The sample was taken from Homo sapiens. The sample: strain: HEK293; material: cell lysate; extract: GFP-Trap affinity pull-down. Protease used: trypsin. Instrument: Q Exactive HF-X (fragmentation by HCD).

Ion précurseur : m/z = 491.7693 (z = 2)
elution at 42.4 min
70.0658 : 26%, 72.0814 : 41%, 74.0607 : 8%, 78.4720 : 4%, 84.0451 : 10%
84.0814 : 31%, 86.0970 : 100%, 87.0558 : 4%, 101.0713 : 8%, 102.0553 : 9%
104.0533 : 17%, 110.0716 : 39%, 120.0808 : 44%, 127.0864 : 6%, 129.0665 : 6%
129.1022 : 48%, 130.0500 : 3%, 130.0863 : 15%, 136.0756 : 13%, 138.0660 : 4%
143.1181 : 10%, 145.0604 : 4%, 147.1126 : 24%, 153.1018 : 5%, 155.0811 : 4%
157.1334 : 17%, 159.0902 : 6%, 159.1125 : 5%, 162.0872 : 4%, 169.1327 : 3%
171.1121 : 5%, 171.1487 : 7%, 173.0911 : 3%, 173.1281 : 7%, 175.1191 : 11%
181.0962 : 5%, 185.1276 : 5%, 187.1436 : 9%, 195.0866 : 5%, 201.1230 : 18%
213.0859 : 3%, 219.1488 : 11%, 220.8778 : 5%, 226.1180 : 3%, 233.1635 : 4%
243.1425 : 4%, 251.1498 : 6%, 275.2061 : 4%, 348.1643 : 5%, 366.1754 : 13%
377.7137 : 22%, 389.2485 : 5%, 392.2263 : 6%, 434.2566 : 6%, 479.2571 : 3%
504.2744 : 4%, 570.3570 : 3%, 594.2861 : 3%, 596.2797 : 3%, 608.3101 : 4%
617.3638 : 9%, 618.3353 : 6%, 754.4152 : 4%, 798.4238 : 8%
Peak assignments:
147.11: y1
275.21: y2
389.25: y3
504.27: y4
617.36: y5
754.42: y6
377.71: y6 2+
434.26: y7 2+
366.18: b3
479.26: b4
594.29: b5
129.10: y1-H2O
130.09: y1-NH3
348.16: b3-H2O
201.12: a2
84.08: Imm-K-NH3
86.10: Imm-L/I
87.06: Imm-N
110.07: Imm-H
Possible sequences: {"DLHLDNKK": "confident"}
Modified residues: none | Chemical formula: C42H71N13O14 | Theoretical neutral mass: 981.5243 Da | Mass error: -0.3 ppm | Protein: Ketosamine-3-kinase (FN3KRP, Q9HA64) | Residues: 109-116 | Observed mass: 981.524 Da | Cleavage: one end was not made by the enzyme | Order not shown by the fragments: none